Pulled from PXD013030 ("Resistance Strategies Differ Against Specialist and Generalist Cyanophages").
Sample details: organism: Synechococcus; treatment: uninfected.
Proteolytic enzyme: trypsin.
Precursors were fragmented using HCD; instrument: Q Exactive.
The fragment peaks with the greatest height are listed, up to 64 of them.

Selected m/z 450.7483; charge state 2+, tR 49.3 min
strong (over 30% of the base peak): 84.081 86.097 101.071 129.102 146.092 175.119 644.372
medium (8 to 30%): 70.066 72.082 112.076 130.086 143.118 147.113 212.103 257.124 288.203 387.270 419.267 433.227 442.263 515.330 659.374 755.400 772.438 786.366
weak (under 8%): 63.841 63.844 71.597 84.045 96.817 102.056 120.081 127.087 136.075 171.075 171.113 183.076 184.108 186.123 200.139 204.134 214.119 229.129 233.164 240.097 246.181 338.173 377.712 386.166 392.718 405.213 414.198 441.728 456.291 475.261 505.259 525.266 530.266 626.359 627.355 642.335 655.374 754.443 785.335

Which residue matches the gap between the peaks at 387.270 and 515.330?
They sit 128.060 apart, and that matches glutamine (Q) (residue mass 128.059).

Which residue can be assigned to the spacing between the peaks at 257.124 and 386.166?
The two peaks differ by 129.042; this matches glutamate (E), residue mass 129.043.

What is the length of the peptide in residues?
7 residues in total.

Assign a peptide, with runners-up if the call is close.
- (cam)-AQEQVLR (prob. 85%)
- something unlisted (prob. 15%)

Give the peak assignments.
72.08 = imm. V, 84.05 = imm. E-H2O, 86.10 = imm. L/I, 101.07 = a1, 102.06 = imm. E, 175.12 = y1, 229.13 = a2, 240.10 = b2-NH3, 257.12 = b2, 288.20 = y2, 377.71 = y6-H2O^2, 386.17 = b3, 387.27 = y3, 515.33 = y4, 626.36 = y5-H2O, 644.37 = y5, 755.40 = y6-NH3, 772.44 = y6

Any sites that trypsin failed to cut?
None.